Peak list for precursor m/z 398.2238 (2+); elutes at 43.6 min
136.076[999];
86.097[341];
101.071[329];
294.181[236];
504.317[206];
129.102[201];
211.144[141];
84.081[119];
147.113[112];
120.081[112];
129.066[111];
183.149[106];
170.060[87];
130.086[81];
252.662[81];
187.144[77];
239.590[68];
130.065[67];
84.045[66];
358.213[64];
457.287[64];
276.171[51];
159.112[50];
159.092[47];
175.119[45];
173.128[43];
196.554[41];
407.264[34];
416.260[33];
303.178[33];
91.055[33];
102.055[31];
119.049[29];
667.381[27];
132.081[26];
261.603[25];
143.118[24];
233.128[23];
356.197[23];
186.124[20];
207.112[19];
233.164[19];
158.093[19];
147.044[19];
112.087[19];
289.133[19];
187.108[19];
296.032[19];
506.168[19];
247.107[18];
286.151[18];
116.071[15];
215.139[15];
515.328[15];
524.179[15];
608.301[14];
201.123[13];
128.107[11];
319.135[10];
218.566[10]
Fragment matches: 147.113: y1 +K, 294.181: y2 +F, 407.264: y3 +L, 504.317: y4 +P, 252.662: y4^2, 667.381: y5 +Y, 129.066: b2 +GA, 129.102: y1-18, 130.086: y1-17, 276.171: y2-18, 101.071: a2, 183.149: internal PL-28, 211.144: internal PL, 358.213: internal PLF, 84.081: imm K-17, 86.097: imm L/I, 120.081: imm F, 136.076: imm Y
Peptide: GAYPLFK
How sure: 99%
PTMs: none; Monoisotopic mass: 794.4327 Da; Precursor mass error: +0.5 ppm; Protein: Ribonucleoside-diphosphate reductase (BG04_1875, A0A0B6AI11); Residues: 578-584; Taxon: Priestia megaterium

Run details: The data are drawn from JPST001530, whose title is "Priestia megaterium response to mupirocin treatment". The analysed material came from Priestia megaterium NBRC 15308 = ATCC 14581. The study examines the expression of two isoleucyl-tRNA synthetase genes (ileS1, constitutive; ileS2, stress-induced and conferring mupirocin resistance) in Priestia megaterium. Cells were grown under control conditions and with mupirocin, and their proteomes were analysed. Experimental condition: strain: NBRC 15308 (ATCC 14581). Digestion was done with trypsin. The spectra were recorded on Q Exactive.